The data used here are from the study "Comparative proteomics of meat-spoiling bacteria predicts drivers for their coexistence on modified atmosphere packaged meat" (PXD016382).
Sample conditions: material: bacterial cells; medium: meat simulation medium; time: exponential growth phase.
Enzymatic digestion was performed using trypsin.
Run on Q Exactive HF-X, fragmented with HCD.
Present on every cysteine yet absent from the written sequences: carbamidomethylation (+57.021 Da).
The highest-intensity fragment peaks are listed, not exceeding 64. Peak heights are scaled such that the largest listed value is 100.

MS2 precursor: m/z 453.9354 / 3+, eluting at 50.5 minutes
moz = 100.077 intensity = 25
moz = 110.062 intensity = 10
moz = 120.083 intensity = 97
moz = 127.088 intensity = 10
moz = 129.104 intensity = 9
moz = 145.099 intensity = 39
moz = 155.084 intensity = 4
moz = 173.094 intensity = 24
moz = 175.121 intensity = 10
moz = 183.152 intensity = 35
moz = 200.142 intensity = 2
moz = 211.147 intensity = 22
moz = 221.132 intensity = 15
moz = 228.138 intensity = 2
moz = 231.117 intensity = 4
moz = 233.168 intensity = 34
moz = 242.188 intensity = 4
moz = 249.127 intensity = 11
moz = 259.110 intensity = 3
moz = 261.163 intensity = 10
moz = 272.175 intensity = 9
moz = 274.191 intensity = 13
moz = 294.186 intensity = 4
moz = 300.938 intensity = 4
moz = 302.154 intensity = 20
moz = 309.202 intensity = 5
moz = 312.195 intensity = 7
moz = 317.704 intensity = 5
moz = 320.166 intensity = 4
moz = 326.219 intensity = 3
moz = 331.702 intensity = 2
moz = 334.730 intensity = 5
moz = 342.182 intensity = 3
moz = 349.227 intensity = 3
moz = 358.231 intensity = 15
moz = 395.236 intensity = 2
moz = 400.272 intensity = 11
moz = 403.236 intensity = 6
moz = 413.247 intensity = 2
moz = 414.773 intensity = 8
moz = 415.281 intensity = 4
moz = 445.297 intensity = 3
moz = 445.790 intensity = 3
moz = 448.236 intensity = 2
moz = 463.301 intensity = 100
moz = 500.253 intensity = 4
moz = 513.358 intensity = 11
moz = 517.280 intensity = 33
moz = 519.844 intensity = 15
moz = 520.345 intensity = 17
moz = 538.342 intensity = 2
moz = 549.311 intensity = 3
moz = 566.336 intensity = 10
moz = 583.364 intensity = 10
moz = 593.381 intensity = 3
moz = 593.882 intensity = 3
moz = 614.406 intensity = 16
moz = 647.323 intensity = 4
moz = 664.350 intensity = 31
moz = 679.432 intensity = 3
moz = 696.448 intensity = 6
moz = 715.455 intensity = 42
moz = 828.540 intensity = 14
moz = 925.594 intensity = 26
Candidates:
1. LKLNNLFNEVR (prob. 0.99)
Formula: C61H102N18O17
Theoretical neutral mass: 1358.7670 Da
Mass error: +12.7 ppm
From protein: Uncharacterized protein (RAK27_03275, A0AAW9JSW1)
Residues: 239-249
Observed mass: 1358.784 Da
Residues the ladder does not order: L1-K2, L3-N5
Peak labels: 120.083 -> imm(F), 517.280 -> y(4), 664.350 -> y(5), 274.191 -> y(2), 175.121 -> y(1), 566.336 -> b(5)-NH3, 583.364 -> b(5), 696.448 -> b(6), 403.236 -> y(3), 500.253 -> y(4)-NH3, 647.323 -> y(5)-NH3, 242.188 -> b(2), 342.182 -> internal-LNN
Probably mixed in: ATFLPLTTIKPR (3+), giving 173.094 -> b(2), 272.175 -> y(2), 320.166 -> b(3), 400.272 -> y(3), 513.358 -> y(4), 614.406 -> y(5), 715.455 -> y(6), 828.540 -> y(7), 925.594 -> y(8)